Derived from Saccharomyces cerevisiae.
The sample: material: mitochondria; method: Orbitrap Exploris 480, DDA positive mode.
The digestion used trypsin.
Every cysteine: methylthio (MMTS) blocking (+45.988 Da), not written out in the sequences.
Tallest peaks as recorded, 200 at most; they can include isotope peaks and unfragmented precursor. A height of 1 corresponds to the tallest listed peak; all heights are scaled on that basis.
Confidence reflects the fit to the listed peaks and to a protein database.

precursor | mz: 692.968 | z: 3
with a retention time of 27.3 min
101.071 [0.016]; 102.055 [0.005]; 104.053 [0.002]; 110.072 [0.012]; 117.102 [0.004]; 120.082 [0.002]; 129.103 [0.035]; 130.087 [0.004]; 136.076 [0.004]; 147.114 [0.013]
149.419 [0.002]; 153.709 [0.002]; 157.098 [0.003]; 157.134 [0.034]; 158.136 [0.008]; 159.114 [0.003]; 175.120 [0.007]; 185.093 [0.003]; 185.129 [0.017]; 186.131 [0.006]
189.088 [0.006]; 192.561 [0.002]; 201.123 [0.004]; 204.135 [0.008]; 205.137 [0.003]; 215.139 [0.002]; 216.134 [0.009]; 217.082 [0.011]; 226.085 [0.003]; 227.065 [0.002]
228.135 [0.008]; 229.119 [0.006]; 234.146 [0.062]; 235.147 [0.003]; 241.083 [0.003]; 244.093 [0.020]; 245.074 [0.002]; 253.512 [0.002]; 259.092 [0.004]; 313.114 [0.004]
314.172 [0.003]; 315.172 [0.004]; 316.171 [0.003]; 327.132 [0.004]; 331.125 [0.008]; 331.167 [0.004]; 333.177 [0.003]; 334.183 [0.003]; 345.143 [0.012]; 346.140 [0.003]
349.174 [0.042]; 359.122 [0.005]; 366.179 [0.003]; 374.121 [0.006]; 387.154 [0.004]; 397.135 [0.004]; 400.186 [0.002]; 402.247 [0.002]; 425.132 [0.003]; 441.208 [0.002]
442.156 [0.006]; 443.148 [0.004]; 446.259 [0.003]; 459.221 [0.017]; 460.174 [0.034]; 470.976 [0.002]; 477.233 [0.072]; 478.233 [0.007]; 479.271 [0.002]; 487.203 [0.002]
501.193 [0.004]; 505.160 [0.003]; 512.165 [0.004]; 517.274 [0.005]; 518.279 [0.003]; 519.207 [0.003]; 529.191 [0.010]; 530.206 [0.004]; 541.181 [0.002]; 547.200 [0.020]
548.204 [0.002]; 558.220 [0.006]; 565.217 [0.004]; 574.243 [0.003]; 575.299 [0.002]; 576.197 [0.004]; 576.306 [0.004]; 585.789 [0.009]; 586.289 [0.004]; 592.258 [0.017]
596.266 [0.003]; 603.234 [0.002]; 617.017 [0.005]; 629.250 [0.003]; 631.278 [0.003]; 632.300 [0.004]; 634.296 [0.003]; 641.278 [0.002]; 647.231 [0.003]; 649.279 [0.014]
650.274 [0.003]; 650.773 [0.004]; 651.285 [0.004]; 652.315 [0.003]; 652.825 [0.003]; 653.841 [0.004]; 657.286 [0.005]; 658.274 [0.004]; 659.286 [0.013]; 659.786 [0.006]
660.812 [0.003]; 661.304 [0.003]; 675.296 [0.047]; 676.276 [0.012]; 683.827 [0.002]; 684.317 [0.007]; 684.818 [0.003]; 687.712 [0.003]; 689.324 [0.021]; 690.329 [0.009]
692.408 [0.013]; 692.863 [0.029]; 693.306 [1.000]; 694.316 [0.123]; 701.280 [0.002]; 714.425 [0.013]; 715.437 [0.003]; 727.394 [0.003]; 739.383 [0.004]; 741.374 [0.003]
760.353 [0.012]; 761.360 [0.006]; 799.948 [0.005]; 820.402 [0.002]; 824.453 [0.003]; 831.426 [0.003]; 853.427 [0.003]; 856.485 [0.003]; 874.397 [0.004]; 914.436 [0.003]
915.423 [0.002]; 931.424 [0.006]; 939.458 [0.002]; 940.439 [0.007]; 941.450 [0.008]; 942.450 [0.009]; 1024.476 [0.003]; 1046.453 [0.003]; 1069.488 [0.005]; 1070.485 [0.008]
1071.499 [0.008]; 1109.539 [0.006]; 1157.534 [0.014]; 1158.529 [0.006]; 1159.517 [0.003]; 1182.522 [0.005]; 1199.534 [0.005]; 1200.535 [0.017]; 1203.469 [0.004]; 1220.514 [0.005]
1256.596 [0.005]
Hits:
1. IDEEMAAPSSDGNAGDDNLR, probability 0.90
Mods: none | Molecular formula: C81H129N25O37S | Theoretical neutral mass: 2075.8702 Da | Explained intensity: 6% | Bond coverage: 13 of 19 | Protein match: Vacuolar lysine transporter YPQ1 (YPQ1, Q12010) | Location: 138-157 | Organism: Saccharomyces cerevisiae
Labelled peaks: 689.32 -> y6, 659.29 -> y13++, 760.35 -> y7, 690.33 -> y6 M+1, 175.12 -> y1, 229.12 -> b2, 931.42 -> y9, 761.36 -> y7 M+1, 659.79 -> y13++ M+1, 1220.51 -> y12, 517.27 -> y4, 102.06 -> Imm-E, 874.40 -> y8, 201.12 -> a2, 650.77 -> y13-NH3++, 632.30 -> y5, 1203.47 -> b12, 1046.45 -> y10, 518.28 -> y4 M+1, 402.25 -> y3, 104.05 -> Imm-M, 487.20 -> b4